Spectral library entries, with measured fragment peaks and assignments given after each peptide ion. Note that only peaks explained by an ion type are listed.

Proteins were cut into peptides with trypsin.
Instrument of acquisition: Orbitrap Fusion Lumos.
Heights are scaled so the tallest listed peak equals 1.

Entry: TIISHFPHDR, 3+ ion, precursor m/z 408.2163
112.087[0.074] (imm. R-NH3)
120.081[0.541] (imm. F)
175.119[0.555] (y1)
187.145[1.000] (a2)
215.140[0.116] (b2)
225.099[0.254] (int SH)
257.142[0.109] (int HF-CO)
285.135[0.111] (int HF)
320.174[0.127] (int ISH-H2O)
338.185[0.134] (int ISH)
372.169[0.121] (int SHF)
404.701[0.098] (y6 2+)
427.209[0.067] (y3)
448.216[0.091] (y7 2+)
524.262[0.813] (y4)
671.332[0.402] (y5)
895.432[0.078] (y7)
Confidence: 99%

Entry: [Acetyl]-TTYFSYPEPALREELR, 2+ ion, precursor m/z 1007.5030
175.119[0.781] (y1)
227.103[0.613] (b2-H2O)
288.204[0.893] (y2)
390.166[0.463] (b3-H2O)
408.175[0.922] (b3)
417.249[0.296] (y3)
492.286[0.683] (y8 2+)
624.262[0.353] (b5-H2O)
885.447[0.272] (y14 2+)
966.544[0.342] (y8-NH3)
983.554[0.432] (y8)
998.503[0.587] (precursor-H2O 2+)
1192.631[1.000] (y10-NH3)
1209.653[0.609] (y10)
1372.699[0.317] (y11)
1442.725[0.410] (y12-NH3)
1459.767[0.307] (y12)
1698.795[0.430] (a14)
1726.797[0.762] (b14)
Confidence: 99%